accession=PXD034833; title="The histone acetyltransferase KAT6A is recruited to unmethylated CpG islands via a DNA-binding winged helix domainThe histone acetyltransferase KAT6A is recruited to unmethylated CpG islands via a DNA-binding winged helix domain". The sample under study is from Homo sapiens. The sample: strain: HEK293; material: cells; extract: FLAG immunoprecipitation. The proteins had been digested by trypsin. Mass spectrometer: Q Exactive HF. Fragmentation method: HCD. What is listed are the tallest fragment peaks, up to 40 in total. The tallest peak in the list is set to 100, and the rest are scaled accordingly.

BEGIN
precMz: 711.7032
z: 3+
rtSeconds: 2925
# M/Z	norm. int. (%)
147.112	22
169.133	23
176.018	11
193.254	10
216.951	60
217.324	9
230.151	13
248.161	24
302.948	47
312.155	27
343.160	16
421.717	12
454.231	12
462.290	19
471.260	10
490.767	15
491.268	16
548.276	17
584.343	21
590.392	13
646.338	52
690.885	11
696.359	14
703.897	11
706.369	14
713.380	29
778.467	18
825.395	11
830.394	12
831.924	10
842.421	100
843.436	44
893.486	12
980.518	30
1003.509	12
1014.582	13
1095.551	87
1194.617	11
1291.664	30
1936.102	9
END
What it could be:
1) KNDILEEPVDSDSTKTLTK (confidence 0.99)
Modifications: none; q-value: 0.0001; Protein match: Zinc finger protein 644 (ZNF644, Q9H582); Taxon: Homo sapiens; Stretches of unproven order: K1-I4, S13-T14, T16-L17
Peak annotations: 147.112 -> y1+, 230.151 -> y2-H2O+, 248.161 -> y2+, 312.155 -> int PVD, 343.160 -> int NDI, 421.717 -> b7++, 454.231 -> b4-NH3+, 462.290 -> y4+, 471.260 -> b4+, 490.767 -> y9++, 491.268 -> y9++ 13C, 548.276 -> y10++, 584.343 -> b5+, 590.392 -> y5+, 646.338 -> y12++, 696.359 -> b6-NH3+, 713.380 -> b6+, 778.467 -> y7+, 825.395 -> b7-NH3+, 831.924 -> y15++, 842.421 -> b7+, 893.486 -> y8+, 980.518 -> y9+, 1095.551 -> y10+, 1194.617 -> y11+, 1291.664 -> y12+